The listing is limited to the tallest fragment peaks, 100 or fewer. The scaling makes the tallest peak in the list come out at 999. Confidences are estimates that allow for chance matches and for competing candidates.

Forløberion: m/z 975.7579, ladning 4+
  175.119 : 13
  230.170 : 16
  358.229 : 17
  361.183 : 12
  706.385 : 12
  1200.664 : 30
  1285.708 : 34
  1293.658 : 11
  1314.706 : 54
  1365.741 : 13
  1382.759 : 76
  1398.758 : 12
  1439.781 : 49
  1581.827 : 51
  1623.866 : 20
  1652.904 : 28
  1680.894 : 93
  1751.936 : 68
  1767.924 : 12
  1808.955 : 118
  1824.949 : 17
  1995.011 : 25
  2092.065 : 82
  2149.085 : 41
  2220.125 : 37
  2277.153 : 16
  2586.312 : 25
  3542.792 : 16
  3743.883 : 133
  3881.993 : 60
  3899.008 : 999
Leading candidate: (tmt)-GAP(ox)GEK(tmt)GEGGPP(ox)GVAGPP(ox)GGSGP(ox)AGPP(ox)GP(ox)QGVK(tmt)GER (65%)
Precursor neutral mass: 3899.002 Da
Annotated peaks:
- y_1, 175.119
- intact tag, 230.170
- b_2, 358.229
- y_3, 361.183
- b_11++, 706.385
- b_8, 1200.664
- y_10, 1285.708
- y_26++, 1293.658
- b_10, 1314.706
- y_11-NH3, 1365.741
- y_11, 1382.759
- y_12, 1439.781
- b_13, 1581.827
- y_14, 1623.866
- a_14, 1652.904
- b_14, 1680.894
- b_15, 1751.936
- y_16, 1767.924
- b_16, 1808.955
- y_17, 1824.949
- y_19, 1995.011
- y_20, 2092.065
- y_21, 2149.085
- b_21, 2220.125
- b_22, 2277.153
- y_26, 2586.312
- y_34, 3542.792

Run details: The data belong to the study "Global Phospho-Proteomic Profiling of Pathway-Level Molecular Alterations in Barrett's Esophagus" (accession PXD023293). The sample was obtained from Homo sapiens. Sample details: material: esophageal biopsy; multiplexed: Barrett's esophagus, paired adjacent normal and non-Barrett's control biopsies. The digest was prepared with trypsin. Spectra were acquired on Q Exactive HF-X. Peaks come from MaxQuant's processed lists, in which most multiply charged fragments are given as 1+.